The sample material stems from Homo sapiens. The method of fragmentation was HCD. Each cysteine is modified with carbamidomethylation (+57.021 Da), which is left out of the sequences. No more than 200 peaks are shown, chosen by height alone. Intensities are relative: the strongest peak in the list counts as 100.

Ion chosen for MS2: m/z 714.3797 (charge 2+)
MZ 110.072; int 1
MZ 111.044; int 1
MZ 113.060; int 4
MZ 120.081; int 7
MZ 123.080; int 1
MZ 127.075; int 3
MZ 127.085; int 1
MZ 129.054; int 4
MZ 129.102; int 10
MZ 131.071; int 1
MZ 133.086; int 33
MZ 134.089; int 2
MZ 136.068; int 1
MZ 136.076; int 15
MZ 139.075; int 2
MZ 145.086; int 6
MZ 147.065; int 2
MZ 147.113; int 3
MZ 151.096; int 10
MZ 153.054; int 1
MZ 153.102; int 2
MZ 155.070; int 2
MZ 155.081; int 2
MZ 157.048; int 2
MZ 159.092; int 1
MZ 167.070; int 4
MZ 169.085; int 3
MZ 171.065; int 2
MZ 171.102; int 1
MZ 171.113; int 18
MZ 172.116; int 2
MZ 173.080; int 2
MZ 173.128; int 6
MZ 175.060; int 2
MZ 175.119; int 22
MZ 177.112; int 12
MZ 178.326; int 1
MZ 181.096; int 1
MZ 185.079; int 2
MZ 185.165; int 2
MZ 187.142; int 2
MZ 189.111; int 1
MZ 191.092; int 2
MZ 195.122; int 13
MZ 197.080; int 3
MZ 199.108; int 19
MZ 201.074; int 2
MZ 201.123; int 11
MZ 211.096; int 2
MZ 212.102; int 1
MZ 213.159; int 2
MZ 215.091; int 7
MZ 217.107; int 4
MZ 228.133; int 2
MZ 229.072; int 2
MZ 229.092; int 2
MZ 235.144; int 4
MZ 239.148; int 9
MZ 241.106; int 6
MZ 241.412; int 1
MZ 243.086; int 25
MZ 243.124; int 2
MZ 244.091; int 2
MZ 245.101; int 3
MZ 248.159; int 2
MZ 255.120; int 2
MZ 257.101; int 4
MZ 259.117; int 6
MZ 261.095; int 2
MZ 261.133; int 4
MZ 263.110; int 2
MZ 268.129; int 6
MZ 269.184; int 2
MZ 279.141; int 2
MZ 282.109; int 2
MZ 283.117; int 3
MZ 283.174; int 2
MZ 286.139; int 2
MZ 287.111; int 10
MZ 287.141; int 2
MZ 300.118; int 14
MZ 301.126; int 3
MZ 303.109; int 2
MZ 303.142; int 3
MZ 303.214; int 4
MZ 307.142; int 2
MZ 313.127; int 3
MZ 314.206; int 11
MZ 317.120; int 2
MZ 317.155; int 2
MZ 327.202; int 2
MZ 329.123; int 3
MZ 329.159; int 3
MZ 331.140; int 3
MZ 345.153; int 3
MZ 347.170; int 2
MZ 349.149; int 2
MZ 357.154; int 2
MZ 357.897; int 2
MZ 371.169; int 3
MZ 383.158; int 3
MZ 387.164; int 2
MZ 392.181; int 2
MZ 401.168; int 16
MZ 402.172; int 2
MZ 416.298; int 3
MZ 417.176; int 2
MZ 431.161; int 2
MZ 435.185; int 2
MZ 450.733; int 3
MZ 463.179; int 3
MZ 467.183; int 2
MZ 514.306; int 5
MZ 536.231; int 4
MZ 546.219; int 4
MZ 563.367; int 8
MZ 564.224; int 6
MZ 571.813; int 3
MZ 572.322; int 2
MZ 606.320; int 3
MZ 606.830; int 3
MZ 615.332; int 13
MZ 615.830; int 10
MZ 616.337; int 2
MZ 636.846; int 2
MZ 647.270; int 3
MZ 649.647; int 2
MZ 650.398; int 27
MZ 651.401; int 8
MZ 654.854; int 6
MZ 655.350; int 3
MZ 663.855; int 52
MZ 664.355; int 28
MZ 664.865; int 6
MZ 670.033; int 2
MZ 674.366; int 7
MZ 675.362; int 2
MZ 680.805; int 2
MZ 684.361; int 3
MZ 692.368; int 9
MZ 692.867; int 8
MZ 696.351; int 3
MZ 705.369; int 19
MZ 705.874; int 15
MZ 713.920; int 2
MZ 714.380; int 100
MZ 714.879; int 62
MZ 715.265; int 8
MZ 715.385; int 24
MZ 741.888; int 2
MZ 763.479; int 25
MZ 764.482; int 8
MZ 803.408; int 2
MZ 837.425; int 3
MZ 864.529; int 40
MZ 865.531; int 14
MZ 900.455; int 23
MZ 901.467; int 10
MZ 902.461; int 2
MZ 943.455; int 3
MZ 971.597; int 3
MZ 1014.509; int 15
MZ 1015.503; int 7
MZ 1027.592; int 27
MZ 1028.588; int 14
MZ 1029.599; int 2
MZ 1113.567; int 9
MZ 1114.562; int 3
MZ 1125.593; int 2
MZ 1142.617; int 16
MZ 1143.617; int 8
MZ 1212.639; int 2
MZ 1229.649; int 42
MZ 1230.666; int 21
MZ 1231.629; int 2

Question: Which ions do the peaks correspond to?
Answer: immonium F = 120.081, immonium Y = 136.076, a(2) = 171.113, a(2) isotope = 172.116, internal-LS-CO = 173.128, y(1) = 175.119, b(2)-H2O = 181.096, b(2) = 199.108, internal-LS = 201.123, b(3)-H2O = 268.129, internal-PSD-H2O = 282.109, b(3) = 286.139, internal-PSD = 300.118, y(2) = 303.214, b(4)-H2O = 383.158, b(4) = 401.168, b(4) isotope = 402.172, y(3) = 416.298, internal-PSDY = 463.179, y(8)^2+ = 514.306, a(5) = 536.231, b(5)-H2O = 546.219, y(4) = 563.367, b(5) = 564.224, y(9)^2+ = 571.813, y(10)-H2O^2+ = 606.320, y(10)^2+ = 615.332, y(10)^2+ isotope = 615.830, y(10)^2+ 2nd isotope = 616.337, b(6)-H2O = 647.270, y(5) = 650.398, y(5) isotope = 651.401, y(11)-H2O^2+ = 654.854, y(11)-H2O^2+ isotope = 655.350, y(11)^2+ = 663.855, y(11)^2+ isotope = 664.355, parent-H2O^2+ = 705.369, parent-H2O^2+ isotope = 705.874, parent^2+ = 714.380, parent^2+ isotope = 714.879, parent^2+ 2nd isotope = 715.385, y(6) = 763.479, y(6) isotope = 764.482, y(7) = 864.529, y(7) isotope = 865.531, y(8) = 1027.592, y(8) isotope = 1028.588, y(8) 2nd isotope = 1029.599, y(9)-NH3 = 1125.593, y(9) = 1142.617, y(9) isotope = 1143.617, y(10) = 1229.649

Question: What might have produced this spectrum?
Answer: TPSDYTLSFLKR
Confidence in the match: 99%

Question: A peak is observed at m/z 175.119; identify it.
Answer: The signal at m/z 175.119 is annotated y(1): the last residue (R), charge 1+.

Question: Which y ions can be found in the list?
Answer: y1, y2, y3, y4, y5, y6, y7, y8, y9, y10 and y11.